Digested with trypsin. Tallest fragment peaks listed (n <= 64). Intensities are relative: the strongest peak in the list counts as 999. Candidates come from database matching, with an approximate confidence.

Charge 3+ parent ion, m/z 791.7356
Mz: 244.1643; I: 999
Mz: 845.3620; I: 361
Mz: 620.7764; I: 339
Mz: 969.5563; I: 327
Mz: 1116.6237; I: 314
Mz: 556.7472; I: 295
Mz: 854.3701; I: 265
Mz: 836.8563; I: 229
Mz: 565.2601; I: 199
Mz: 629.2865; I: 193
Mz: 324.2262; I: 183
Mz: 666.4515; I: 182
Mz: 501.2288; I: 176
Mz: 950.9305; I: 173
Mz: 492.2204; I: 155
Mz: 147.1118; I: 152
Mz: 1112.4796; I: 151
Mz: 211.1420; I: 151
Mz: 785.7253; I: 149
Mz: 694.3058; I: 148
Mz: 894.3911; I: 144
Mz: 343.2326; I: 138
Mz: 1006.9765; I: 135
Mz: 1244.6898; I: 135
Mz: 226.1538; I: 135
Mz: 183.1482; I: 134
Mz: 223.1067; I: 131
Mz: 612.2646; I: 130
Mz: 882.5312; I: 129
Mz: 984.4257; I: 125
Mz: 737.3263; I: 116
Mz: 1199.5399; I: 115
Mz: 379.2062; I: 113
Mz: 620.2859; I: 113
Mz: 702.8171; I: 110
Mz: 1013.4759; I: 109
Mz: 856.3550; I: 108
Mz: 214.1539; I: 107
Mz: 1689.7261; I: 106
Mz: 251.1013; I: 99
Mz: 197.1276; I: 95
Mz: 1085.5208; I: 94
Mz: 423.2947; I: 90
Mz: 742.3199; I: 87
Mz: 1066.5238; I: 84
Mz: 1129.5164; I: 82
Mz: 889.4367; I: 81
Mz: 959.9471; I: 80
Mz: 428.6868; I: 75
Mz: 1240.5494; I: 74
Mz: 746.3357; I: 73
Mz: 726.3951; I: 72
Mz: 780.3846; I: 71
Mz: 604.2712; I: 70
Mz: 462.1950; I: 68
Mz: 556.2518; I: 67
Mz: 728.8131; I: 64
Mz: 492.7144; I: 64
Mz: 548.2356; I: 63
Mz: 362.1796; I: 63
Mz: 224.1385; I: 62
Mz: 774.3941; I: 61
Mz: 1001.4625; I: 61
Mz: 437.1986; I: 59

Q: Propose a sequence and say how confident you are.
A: QLHQDHNQQQFSSEPILVPK (confident, 99%)

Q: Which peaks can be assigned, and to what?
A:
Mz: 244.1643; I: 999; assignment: y2
Mz: 845.3620; I: 361; assignment: b14-H2O^2+
Mz: 620.7764; I: 339; assignment: b10-NH3^2+
Mz: 969.5563; I: 327; assignment: y9
Mz: 1116.6237; I: 314; assignment: y10
Mz: 556.7472; I: 295; assignment: b9-NH3^2+
Mz: 854.3701; I: 265; assignment: b14^2+
Mz: 836.8563; I: 229; assignment: n/a
Mz: 565.2601; I: 199; assignment: b9^2+
Mz: 629.2865; I: 193; assignment: b10^2+
Mz: 324.2262; I: 183; assignment: int PIL
Mz: 666.4515; I: 182; assignment: y6
Mz: 501.2288; I: 176; assignment: b8^2+
Mz: 950.9305; I: 173; assignment: b16-NH3^2+
Mz: 492.2204; I: 155; assignment: b8-H2O^2+
Mz: 147.1118; I: 152; assignment: y1
Mz: 1112.4796; I: 151; assignment: b9-NH3
Mz: 211.1420; I: 151; assignment: int PI
Mz: 785.7253; I: 149; assignment: p-H2O^3+
Mz: 694.3058; I: 148; assignment: b11-NH3^2+
Mz: 894.3911; I: 144; assignment: b15-NH3^2+
Mz: 343.2326; I: 138; assignment: y3
Mz: 1006.9765; I: 135; assignment: b17-H2O^2+
Mz: 1244.6898; I: 135; assignment: y11
Mz: 226.1538; I: 135; assignment: y2-H2O
Mz: 183.1482; I: 134; assignment: int PI-CO
Mz: 223.1067; I: 131; assignment: n/a
Mz: 612.2646; I: 130; assignment: n/a
Mz: 882.5312; I: 129; assignment: y8
Mz: 984.4257; I: 125; assignment: b8-NH3
Mz: 737.3263; I: 116; assignment: b12-H2O^2+
Mz: 1199.5399; I: 115; assignment: n/a
Mz: 379.2062; I: 113; assignment: b3
Mz: 620.2859; I: 113; assignment: b10-H2O^2+
Mz: 702.8171; I: 110; assignment: b11^2+
Mz: 1013.4759; I: 109; assignment: n/a
Mz: 856.3550; I: 108; assignment: n/a
Mz: 214.1539; I: 107; assignment: a2
Mz: 1689.7261; I: 106; assignment: b14-H2O
Mz: 251.1013; I: 99; assignment: n/a
Mz: 197.1276; I: 95; assignment: int VP
Mz: 1085.5208; I: 94; assignment: n/a
Mz: 423.2947; I: 90; assignment: int PILV
Mz: 742.3199; I: 87; assignment: b6-NH3
Mz: 1066.5238; I: 84; assignment: y18^2+
Mz: 1129.5164; I: 82; assignment: b9
Mz: 889.4367; I: 81; assignment: n/a
Mz: 959.9471; I: 80; assignment: n/a
Mz: 428.6868; I: 75; assignment: b7-NH3^2+
Mz: 1240.5494; I: 74; assignment: b10-NH3
Mz: 746.3357; I: 73; assignment: b12^2+
Mz: 726.3951; I: 72; assignment: n/a
Mz: 780.3846; I: 71; assignment: n/a
Mz: 604.2712; I: 70; assignment: n/a
Mz: 462.1950; I: 68; assignment: n/a
Mz: 556.2518; I: 67; assignment: b9-H2O^2+
Mz: 728.8131; I: 64; assignment: n/a
Mz: 492.7144; I: 64; assignment: b8-NH3^2+
Mz: 548.2356; I: 63; assignment: n/a
Mz: 362.1796; I: 63; assignment: b3-NH3
Mz: 224.1385; I: 62; assignment: b2-H2O
Mz: 774.3941; I: 61; assignment: n/a
Mz: 1001.4625; I: 61; assignment: n/a
Mz: 437.1986; I: 59; assignment: b7^2+

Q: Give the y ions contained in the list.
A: y1, y2, y3, y6, y8, y9, y10, y11 and y18.